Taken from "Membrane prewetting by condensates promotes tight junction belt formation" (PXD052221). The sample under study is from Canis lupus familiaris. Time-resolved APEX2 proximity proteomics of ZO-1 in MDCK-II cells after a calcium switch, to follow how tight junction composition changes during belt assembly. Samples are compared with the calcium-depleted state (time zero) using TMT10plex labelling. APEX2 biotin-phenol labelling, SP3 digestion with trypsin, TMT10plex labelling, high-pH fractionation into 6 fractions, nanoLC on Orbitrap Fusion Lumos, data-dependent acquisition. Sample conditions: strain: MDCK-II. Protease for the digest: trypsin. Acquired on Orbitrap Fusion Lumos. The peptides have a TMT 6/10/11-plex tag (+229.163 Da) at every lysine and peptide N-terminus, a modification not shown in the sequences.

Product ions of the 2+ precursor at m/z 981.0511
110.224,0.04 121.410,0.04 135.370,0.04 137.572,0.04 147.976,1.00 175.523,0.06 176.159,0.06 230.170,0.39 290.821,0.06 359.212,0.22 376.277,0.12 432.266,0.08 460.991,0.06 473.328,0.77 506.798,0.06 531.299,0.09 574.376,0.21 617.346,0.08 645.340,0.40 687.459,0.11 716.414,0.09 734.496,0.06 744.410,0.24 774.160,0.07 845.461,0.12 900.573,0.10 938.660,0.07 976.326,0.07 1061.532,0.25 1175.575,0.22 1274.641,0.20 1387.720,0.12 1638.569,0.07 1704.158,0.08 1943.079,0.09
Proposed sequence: ETANVTTDNVLTPK
Est. probability: 0.99
Close rivals: none in contention
Mods: only the fixed ones; Order not fixed by the main ion series: T2-A3, T7-D8
Labelled peaks: 473.328 y2, 645.340 b4, 230.170 tag ion, 1061.532 b8, 744.410 b5, 1175.575 b9, 359.212 b1, 574.376 y3, 1274.641 b10, 845.461 b6, 1387.720 b11, 376.277 y1, 687.459 y4, 900.573 y6, 531.299 b3, 716.414 a5, 617.346 a4, 432.266 a2